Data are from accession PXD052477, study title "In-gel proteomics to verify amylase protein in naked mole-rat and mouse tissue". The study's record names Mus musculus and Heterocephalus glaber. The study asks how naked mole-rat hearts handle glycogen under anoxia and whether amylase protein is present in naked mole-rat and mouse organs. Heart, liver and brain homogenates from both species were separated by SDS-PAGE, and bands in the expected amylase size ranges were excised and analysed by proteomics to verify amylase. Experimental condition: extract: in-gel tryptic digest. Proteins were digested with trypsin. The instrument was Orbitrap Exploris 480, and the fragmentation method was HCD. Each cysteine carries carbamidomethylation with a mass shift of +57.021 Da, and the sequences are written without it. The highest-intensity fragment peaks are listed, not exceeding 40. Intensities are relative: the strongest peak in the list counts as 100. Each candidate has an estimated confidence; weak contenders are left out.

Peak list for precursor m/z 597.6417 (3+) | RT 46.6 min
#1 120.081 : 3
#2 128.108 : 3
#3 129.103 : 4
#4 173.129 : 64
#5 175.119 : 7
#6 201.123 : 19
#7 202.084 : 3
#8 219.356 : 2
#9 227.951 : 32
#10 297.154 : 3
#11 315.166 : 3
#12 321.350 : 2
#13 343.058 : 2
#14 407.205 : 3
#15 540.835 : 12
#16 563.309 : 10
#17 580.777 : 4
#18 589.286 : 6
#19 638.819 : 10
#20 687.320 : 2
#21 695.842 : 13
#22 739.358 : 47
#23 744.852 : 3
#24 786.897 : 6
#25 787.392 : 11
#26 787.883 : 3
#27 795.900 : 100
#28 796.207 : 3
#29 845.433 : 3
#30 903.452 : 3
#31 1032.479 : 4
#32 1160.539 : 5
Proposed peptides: {"TVLSNVQEELDRMTR": "99%"}
Mods: none
Theoretical neutral mass: 1789.8992 Da
Mass error: +2.2 ppm
Bonds covered: 9 of 14
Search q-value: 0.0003
Observed mass: 1789.903 Da
Peak identities: 173.129 -> a2 | 175.119 -> y1 | 201.123 -> b2 | 202.084 -> int(SN) | 297.154 -> int(LSN-H2O) | 315.166 -> int(LSN) | 407.205 -> y3 | 563.309 -> y4 | 580.777 -> y9-NH3^2+ | 589.286 -> y9^2+ | 638.819 -> y10^2+ | 695.842 -> y11^2+ | 739.358 -> y12^2+ | 786.897 -> y13-H2O^2+ | 787.392 -> y13-NH3^2+ | 795.900 -> y13^2+ | 845.433 -> y14^2+ | 1032.479 -> y8-NH3 | 1160.539 -> y9-NH3